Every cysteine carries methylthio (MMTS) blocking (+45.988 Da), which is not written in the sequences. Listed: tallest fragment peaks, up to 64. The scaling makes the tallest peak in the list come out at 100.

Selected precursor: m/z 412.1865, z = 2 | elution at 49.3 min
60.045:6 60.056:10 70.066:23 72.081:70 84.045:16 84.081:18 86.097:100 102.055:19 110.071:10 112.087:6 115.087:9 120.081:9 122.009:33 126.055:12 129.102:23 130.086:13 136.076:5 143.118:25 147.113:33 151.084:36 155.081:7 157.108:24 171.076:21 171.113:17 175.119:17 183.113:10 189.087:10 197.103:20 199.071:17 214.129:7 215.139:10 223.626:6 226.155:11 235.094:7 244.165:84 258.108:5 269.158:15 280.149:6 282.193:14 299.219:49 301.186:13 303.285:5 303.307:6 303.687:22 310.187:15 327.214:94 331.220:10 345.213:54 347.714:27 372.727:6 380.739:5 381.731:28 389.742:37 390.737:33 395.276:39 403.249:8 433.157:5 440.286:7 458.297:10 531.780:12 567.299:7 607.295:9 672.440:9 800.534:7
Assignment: ESCLTPK
Confidence: firm
Other contenders: n/a
Mods: only the fixed ones
Theoretical neutral mass: 822.3616 Da
Error: -3.8 ppm
Share of listed intensity explained: 35%
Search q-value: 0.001
Source protein: Albumin (Alb, P07724)
Residues: 199-205
Species: Mus musculus
Neutral mass: 822.358 Da
Order not fixed by the main ion series: E1-S2
Matched peaks:
ion	m/z
S immonium	60.05
P immonium	70.07
E-H2O immonium	84.05
K-NH3 immonium	84.08
L/I immonium	86.10
a1	102.06
y1-H2O	129.10
y1-NH3	130.09
y1	147.11
a2	189.09
b2-H2O	199.07
y2-H2O	226.16
y2	244.17
y3	345.21
y4-H2O	440.29
y4	458.30
y5	607.30

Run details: Origin (species): Mus musculus. Recorded for this sample: strain: TSGFP trophoblast stem cell line; material: trophoblast stem cells; genotype: Tbl1x-3xFlag overexpression; treatment: PD0325901; dose: 3 µM; extract: anti-FLAG co-immunoprecipitation of nuclear extract, on-bead digest; method: Q Exactive HF. Protein cleavage by trypsin. The data were collected using HCD fragmentation.